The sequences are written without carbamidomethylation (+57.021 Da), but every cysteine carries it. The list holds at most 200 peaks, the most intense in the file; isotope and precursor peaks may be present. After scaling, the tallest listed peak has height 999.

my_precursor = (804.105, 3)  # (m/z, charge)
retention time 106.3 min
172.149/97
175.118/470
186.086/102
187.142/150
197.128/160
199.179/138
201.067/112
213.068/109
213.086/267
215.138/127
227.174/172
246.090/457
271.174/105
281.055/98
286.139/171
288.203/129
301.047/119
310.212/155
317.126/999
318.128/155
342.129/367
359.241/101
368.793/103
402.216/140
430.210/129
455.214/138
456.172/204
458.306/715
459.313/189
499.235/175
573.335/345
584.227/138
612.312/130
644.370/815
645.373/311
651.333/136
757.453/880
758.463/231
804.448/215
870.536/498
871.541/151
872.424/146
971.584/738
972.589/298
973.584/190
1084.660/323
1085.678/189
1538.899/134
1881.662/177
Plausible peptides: {"MNAITVQNPDEILTLLADVALR": 0.99}
Chemical formula: C105H180N28O34S
Calculated monoisotopic mass: 2409.2937 Da
Share of listed intensity explained: 84%
Cleavages seen: 14 of 21
Protein: Uncharacterized protein (NITMOv2_2371, A0A0K2GCU6)
Protein positions: 1-22
Protein's organism: Nitrospira moscoviensis
Residues the ladder does not order: M1-N2, T5-N8, P9-I12
Ions assigned: b3 (317.126); y7 (757.453); y6 (644.370); y9 (971.584); y4 (458.306); y8 (870.536); y1 (175.118); b2 (246.090); internal PDE (342.129); y5 (573.335); y10 (1084.660); y6 isotope (645.373); y9 isotope (972.589); internal PD (213.086); y7 isotope (758.463); internal NPDE (456.172); y9 2nd isotope (973.584); y4 isotope (459.313); internal IL (227.174); internal ADV (286.139); internal IT-H2O (197.128); b3 isotope (318.128); y8 isotope (871.541); internal IT-CO (187.142); b8 (872.424); a4 (402.216); internal PDEI (455.214); internal IL-CO (199.179); b6-H2O (612.312); y2 (288.203); b4 (430.210); internal IT (215.138); y2-NH3 (271.174); internal NA (186.086); y3 (359.241)

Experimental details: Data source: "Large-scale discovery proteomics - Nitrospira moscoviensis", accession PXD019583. The biological source of the sample is Nitrospira moscoviensis. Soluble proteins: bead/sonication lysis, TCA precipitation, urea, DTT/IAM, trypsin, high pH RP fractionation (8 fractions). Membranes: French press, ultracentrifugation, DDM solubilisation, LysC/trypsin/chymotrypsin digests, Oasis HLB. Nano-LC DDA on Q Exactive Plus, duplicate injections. Experimental condition: run type: fraction series; strain: M-1; genome: NZ_CP011801.1; material: cells; medium: NOB mineral salts medium with nitrite; setting: membrane bioreactor, steady state; extract: soluble protein fraction, high pH reversed-phase fractionated; fraction: high pH fraction 7. Proteins were digested with trypsin.